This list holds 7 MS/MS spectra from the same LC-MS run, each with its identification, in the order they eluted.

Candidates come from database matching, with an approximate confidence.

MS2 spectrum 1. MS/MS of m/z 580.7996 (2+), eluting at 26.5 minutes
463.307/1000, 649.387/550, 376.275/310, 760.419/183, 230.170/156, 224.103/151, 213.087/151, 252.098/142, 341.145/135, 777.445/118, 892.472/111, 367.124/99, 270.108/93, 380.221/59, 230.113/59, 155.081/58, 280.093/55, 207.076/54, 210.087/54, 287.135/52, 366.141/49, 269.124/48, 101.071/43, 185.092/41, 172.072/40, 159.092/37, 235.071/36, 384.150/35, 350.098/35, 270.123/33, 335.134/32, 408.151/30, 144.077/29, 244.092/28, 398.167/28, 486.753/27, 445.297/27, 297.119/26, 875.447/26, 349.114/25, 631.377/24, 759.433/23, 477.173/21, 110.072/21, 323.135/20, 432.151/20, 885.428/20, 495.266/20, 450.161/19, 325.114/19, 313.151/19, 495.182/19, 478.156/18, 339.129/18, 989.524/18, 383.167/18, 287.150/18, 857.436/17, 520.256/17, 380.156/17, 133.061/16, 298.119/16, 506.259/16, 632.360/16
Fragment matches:
376.275,y1
463.307,y2
649.387,y3
777.445,y4
892.472,y5
989.524,y6
495.266,y6++
172.072,b2
269.124,b3
384.150,b4
445.297,y2-H2O
631.377,y3-H2O
632.360,y3-NH3
759.433,y4-H2O
760.419,y4-NH3
380.221,y4-H2O++
875.447,y5-NH3
486.753,y6-NH3++
252.098,b3-NH3
366.141,b4-H2O
367.124,b4-NH3
495.182,b5-NH3
144.077,a2
155.081,int. GP
185.092,int. PD-CO
213.087,int. PD
244.092,int. DQ
270.108,int. GPD
341.145,int. PDQ
398.167,int. GPDQ
101.071,immonium Q
159.092,immonium W
230.170,cleaved tag
Call: NGPDQWSK(+229.16)
Confidence: firm, 99%
Bonds covered: 6 of 7 | Species: Rattus norvegicus | Observed mass: 1159.585 Da | Order not shown by the fragments: N1-G2

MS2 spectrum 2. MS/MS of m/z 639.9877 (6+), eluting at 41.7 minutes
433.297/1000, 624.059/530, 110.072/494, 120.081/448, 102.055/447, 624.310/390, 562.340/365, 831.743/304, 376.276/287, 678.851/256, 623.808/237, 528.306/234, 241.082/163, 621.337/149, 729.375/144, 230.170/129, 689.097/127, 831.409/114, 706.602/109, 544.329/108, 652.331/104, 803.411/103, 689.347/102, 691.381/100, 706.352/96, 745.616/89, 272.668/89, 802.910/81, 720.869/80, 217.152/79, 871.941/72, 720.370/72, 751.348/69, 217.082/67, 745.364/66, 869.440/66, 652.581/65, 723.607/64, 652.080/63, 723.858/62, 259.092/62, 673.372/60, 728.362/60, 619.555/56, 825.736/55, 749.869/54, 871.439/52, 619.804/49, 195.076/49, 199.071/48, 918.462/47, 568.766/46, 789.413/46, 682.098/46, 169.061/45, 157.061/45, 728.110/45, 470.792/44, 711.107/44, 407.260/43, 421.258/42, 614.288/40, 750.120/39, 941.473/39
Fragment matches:
376.276,y1
433.297,y2
217.152,y2++
562.340,y3
691.381,y4
421.258,b6++
470.792,b7++
528.306,b8++
621.337,b10++
678.851,b11++
729.375,b12++
802.910,b13++
871.439,b14++
831.409,b20+++
544.329,y3-H2O
272.668,y3-H2O++
673.372,y4-H2O
720.370,b12-H2O++
199.071,int. DT-H2O
217.082,int. DT
241.082,int. EE-H2O
259.092,int. EE
102.055,immonium E
110.072,immonium H
120.081,immonium F
230.170,cleaved tag
720.869,b12-H2O++ 13C
803.411,b13++ 13C
831.743,b20+++ 13C
871.941,b14++ 13C
Call: (+229.16)-RPGTSLVDADDTFHHQVRDDIFSSSEEEGK(+229.16) selected as M+2
Confidence: good, 90%
Bonds covered: 13 of 29 | Species: Rattus norvegicus | Observed mass: 3833.883 Da (M+2 peak) | Order not shown by the fragments: R1-L6, A9-D10, H15-D20, I21-E26

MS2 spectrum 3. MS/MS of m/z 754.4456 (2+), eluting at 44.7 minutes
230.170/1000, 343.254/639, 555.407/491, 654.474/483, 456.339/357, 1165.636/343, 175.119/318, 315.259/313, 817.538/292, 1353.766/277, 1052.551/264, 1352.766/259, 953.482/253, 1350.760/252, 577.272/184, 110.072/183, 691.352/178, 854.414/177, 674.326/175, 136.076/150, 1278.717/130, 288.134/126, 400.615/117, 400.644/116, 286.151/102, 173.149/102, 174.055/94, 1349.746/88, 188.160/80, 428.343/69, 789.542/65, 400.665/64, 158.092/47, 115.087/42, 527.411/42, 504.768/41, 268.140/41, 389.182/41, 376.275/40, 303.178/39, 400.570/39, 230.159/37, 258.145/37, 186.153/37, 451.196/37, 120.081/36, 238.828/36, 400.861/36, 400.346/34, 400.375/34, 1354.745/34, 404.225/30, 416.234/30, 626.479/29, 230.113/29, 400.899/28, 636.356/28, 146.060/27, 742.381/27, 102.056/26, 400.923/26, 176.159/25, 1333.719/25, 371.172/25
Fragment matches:
175.119,y1
303.178,y2
404.225,y3
691.352,y5
854.414,y6
953.482,y7
1052.551,y8
1165.636,y9
343.254,b1
456.339,b2
555.407,b3
654.474,b4
817.538,b5
158.092,y1-NH3
286.151,y2-NH3
577.272,y4-NH3
674.326,y5-NH3
315.259,a1
428.343,a2
527.411,a3
626.479,a4
789.542,a5
230.113,int. TQ
288.134,int. PW(+3.99)
371.172,int. PW(+3.99)T-H2O
389.182,int. PW(+3.99)T
451.196,int. YPW(+3.99)
136.076,immonium Y
230.170,cleaved tag
Call: (+229.16)-LLVVYPW(+3.99)TQR
Confidence: good, 90%
Bonds covered: 8 of 9 | Observed mass: 1506.877 Da | Order not shown by the fragments: P6-W7

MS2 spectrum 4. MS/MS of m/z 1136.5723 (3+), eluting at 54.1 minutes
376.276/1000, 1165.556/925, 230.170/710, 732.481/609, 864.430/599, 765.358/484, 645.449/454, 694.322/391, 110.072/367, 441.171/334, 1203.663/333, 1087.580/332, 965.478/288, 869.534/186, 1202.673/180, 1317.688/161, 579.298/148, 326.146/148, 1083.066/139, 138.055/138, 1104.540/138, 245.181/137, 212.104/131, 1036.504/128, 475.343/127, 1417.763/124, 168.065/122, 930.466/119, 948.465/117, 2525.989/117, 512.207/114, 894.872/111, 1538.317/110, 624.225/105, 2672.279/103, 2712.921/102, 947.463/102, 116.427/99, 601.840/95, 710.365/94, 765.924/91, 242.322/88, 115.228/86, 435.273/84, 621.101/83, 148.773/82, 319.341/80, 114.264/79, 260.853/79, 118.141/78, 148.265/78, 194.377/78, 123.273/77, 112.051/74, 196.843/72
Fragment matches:
376.276,y1
475.343,y2
645.449,y4
732.481,y5
869.534,y6
435.273,y6++
1202.673,y9
601.840,y9++
1317.688,y10
579.298,b3
694.322,b4
765.358,b5
864.430,b6
965.478,b7
1036.504,b8
1165.556,b9
947.463,b7-H2O
212.104,int. PN
326.146,int. PNN
441.171,int. PNND
512.207,int. PNNDA
110.072,immonium H
230.170,cleaved tag
948.465,b7-H2O 13C
Call: (+229.16)-FSDDAVTAEPNNDAEALVN(+0.98)GFEHSGLVK(+229.16) selected as M+2
Confidence: good, 90%
Bonds covered: 14 of 27 | Species: Rattus norvegicus | Observed mass: 3406.695 Da (M+2 peak) | Order not shown by the fragments: F1-D3, P10-V18, G20-E22, G25-L26

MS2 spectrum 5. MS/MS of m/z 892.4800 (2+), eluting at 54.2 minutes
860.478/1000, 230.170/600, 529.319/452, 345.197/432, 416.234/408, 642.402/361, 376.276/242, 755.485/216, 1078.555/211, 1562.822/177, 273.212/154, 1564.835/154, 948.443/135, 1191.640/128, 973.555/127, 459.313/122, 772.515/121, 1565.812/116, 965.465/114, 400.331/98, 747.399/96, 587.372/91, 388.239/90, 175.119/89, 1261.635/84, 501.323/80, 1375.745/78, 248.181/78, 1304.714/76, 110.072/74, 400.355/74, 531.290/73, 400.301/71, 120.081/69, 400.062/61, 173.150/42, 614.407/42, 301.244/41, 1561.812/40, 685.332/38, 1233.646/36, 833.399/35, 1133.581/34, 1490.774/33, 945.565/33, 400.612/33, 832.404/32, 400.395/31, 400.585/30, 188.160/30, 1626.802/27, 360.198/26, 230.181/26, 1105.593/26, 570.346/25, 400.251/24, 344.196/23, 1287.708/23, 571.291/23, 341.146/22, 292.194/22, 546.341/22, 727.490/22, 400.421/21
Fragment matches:
376.276,y1
345.197,b1
416.234,b2
529.319,b3
642.402,b4
755.485,b5
973.555,b6
1133.581,b7
1261.635,b8
459.313,y2-CH4SO
587.372,y3-CH4SO
747.399,y4-CH4SO
965.465,y5-CH4SO
1078.555,y6-CH4SO
1191.640,y7-CH4SO
1304.714,y8-CH4SO
388.239,a2
501.323,a3
614.407,a4
727.490,a5
945.565,a6
1105.593,a7
1233.646,a8
860.478,p-CH4SO++
230.170,cleaved tag
Call: (+229.16)-DALLLW(+31.99)C(+57.02)QM(+15.99)K(+229.16)
Confidence: good, 90%
Bonds covered: 9 of 9 | Observed mass: 1782.945 Da | Order not shown by the fragments: none

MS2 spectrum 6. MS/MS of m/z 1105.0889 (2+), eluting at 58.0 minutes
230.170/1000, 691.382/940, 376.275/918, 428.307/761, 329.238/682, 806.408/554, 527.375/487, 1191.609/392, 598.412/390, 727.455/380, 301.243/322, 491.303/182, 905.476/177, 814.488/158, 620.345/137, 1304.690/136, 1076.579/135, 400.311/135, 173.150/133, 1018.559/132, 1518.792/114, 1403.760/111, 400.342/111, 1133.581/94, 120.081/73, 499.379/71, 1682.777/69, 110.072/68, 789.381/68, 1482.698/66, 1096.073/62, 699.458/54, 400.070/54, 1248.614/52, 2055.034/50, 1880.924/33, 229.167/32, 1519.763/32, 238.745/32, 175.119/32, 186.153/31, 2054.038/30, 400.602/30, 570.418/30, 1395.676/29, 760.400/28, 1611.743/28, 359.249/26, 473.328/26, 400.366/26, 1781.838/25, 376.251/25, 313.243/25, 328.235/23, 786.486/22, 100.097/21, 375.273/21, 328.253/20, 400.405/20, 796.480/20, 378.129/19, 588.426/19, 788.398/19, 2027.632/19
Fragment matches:
376.275,y1
491.303,y2
620.345,y3
691.382,y4
806.408,y5
905.476,y6
1018.559,y7
1133.581,y8
1248.614,y9
1395.676,y10
1611.743,y12
1880.924,y15
329.238,b1
428.307,b2
527.375,b3
598.412,b4
727.455,b5
814.488,b6
1076.579,b8
1191.609,b9
1304.690,b10
1403.760,b11
1518.792,b12
359.249,y1-NH3
788.398,y5-H2O
789.381,y5-NH3
796.480,b6-H2O
301.243,a1
400.311,a2
499.379,a3
570.418,a4
699.458,a5
786.486,a6
1096.073,p-H2O++
378.129,int. FDD
120.081,immonium F
230.170,cleaved tag
Call: (+229.16)-VVVAESFDDIVN(+0.98)AEDK(+229.16)
Confidence: firm, 99%
Bonds covered: 15 of 15 | Species: Rattus norvegicus | Observed mass: 2208.163 Da | Order not shown by the fragments: none

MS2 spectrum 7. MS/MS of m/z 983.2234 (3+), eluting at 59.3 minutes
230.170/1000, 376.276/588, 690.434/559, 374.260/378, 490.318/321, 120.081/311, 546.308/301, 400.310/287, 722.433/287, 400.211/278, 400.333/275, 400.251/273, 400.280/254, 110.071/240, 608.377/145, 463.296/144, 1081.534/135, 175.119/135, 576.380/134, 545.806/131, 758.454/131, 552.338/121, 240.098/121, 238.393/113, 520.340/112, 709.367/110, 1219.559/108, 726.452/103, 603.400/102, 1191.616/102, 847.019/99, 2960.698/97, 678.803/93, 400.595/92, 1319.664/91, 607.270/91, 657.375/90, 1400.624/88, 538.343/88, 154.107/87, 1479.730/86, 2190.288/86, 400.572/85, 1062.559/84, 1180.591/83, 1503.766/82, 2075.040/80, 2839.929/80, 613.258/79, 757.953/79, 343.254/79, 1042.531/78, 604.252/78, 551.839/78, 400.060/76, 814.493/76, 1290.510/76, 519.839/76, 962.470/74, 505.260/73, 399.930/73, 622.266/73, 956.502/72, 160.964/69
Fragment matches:
376.276,y1
490.318,y2
603.400,y3
690.434,y4
1062.559,y7
1319.664,y9
1503.766,y11
1180.591,y19++
551.839,b6++
608.377,b7++
722.433,b9++
757.953,b10++
814.493,b11++
230.170,cleaved tag
552.338,b6++ 13C
758.454,b10++ 13C
Call: (+229.16)-K(+229.16)TPM(+15.99)GIILDALEQQEDSINK(+229.16) selected as M+1
Confidence: good, 90%
Competing matches: (+229.16)-K(+229.16)TP(+15.99)MGIILDALEQQEDSINK(+229.16) selected as M+1, speculative, 10%
The fragments leave the site open.
Bonds covered: 11 of 19 | Species: Rattus norvegicus | Observed mass: 2946.648 Da (M+1 peak) | Order not shown by the fragments: T2-I6, L8-D9, E12-Q13, Q14-D16

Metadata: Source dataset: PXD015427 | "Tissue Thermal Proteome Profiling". Sampled organism(s): Rattus norvegicus. Thermal proteome profiling is applied to tissues from animals dosed with the histone deacetylase inhibitor panobinostat, and to whole blood, to map proteome-wide thermal stability and organ-specific target and off-target engagement. Samples heated across a temperature range are multiplexed with TMT10 labels, so each run holds several temperature points. Digestion of the proteins employed trypsin. Acquisition: HCD on Q Exactive.